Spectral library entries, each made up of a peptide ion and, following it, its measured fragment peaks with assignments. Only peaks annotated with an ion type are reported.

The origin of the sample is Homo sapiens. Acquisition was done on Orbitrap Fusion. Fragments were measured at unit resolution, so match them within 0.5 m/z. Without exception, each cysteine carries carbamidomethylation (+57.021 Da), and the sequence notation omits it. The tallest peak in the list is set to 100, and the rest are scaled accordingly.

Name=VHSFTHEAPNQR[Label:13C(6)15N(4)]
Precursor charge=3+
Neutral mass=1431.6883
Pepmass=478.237
185.14  24% y1
209.15  20% a2
237.14  58% b2
324.22  11% b3
355.30  19% b6^2
419.97  15% b7^2
427.18  15% y3
431.39  29% y7^2
455.26  16% b8^2
481.79  18% y8^2
506.27  15% y4-H2O
524.31  100% y4
525.32  21% y4 iso1
554.31  10% b5-H2O
577.33  13% y5-H2O
595.38  80% y5
596.36  17% y5 iso1
598.77  11% y10^2
724.38  53% y6
725.36  23% y6 iso1
861.48  10% y7
END
P(correct): 0.99

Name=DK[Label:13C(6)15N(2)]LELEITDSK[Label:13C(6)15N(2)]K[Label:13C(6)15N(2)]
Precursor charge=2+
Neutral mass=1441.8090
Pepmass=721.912
137.12  100% y1-H2O
155.10  14% y1
224.12  13% a2
234.15  45% b2-H2O
252.16  29% b2
347.23  17% b3-H2O
365.20  24% b3
378.23  31% y3
476.34  9% b4-H2O or y4-NH3
493.34  10% y4
494.35  13% b4
594.35  25% y5
607.39  11% b5
664.54  13% y11^2
707.44  21% y6
713.02  8% p-H2O^2
736.35  6% b6
818.49  7% y7-H2O
836.50  29% y7
837.56  9% y7 iso1
949.57  41% y8
1060.57  14% y9-H2O
1065.49  6% b9
1078.59  55% y9
1079.58  25% y9 iso1
1191.67  42% y10
1192.61  26% y10 iso1
END
P(correct): 0.99

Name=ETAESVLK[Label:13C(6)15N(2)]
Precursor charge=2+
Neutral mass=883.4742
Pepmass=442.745
102.07  50% a1
137.12  100% y1-H2O
155.12  85% y1
203.07  15% a2
213.07  22% b2-H2O
250.18  16% y2-H2O
268.17  62% y2
367.24  13% y3
413.17  10% b4-H2O
454.28  54% y4
455.32  12% y4 iso1
565.32  24% y5-H2O
583.30  30% y5
584.34  10% y5 iso1
636.35  8% y6-H2O
654.36  37% y6
655.39  10% y6 iso1
END
P(correct): 0.99

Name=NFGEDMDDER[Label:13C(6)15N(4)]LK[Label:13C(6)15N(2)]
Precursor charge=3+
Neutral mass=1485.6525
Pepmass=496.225
137.11  70% y1-H2O
155.08  42% y1
234.13  100% a2
245.08  32% b2-NH3
262.09  13% b2
268.18  27% y2
282.24  24% y4^2 or b5^2
302.11  42% b3-NH3
434.40  27% y3
462.80  48% b8^2 or y7^2
520.29  56% y8^2
563.36  80% y4
613.46  27% y10^2
660.40  24% y5-H2O
678.36  60% y5
679.35  16% y5 iso1
775.36  28% y6-H2O
793.38  86% y6
794.37  30% y6 iso1
924.45  36% y7
925.45  14% y7 iso1
1039.37  37% y8
1040.40  22% y8 iso1
END
P(correct): 0.99